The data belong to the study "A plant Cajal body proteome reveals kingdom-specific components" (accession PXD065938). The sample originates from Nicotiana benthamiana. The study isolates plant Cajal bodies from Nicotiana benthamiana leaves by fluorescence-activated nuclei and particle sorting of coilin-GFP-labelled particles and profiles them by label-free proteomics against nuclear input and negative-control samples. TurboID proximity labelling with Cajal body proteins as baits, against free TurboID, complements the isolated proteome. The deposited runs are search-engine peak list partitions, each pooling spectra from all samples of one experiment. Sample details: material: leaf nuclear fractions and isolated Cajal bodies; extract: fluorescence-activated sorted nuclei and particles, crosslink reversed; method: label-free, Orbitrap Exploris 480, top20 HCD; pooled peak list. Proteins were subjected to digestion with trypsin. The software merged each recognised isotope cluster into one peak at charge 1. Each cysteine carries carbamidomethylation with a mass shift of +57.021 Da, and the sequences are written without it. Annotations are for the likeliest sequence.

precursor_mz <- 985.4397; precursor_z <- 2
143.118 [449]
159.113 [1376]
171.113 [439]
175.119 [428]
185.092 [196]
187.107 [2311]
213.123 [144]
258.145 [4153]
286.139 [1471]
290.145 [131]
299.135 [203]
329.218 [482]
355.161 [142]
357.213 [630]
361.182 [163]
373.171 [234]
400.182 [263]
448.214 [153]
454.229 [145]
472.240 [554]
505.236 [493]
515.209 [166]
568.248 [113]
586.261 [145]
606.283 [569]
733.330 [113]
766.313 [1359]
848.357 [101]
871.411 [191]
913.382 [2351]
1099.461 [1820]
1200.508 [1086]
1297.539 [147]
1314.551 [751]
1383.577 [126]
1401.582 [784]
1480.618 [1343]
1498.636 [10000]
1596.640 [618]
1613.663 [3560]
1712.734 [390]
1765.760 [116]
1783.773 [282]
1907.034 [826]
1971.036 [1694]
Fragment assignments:
m/z 143.118: internal VA-CO
m/z 159.113: a2
m/z 171.113: internal VA
m/z 175.119: y1
m/z 185.092: internal PS
m/z 187.107: b2
m/z 258.145: b3
m/z 286.139: internal AVD
m/z 290.145: y2
m/z 299.135: internal PSN
m/z 329.218: a4
m/z 357.213: b4
m/z 361.182: y3
m/z 400.182: internal PSNT
m/z 448.214: y4
m/z 454.229: b5-H2O
m/z 472.240: b5
m/z 505.236: y5
m/z 586.261: internal PSNTW
m/z 606.283: y6
m/z 733.330: internal PSNTWF
m/z 766.313: y7
m/z 848.357: y15-NH3++
m/z 871.411: b9
m/z 913.382: y8
m/z 1099.461: y9
m/z 1200.508: y10
m/z 1314.551: y11
m/z 1383.577: y12-H2O
m/z 1401.582: y12
m/z 1480.618: y13-H2O
m/z 1498.636: y13
m/z 1596.640: y14-NH3
m/z 1613.663: y14
m/z 1712.734: y15
m/z 1765.760: y16-H2O
m/z 1783.773: y16
Putative peptide: SVAVDPSNTWFCTGSADR, probability 0.99
PTMs: only the fixed ones; Formula: C83H124N24O30S; Share of listed intensity explained: 92%; Backbone bonds with an ion: 16 of 17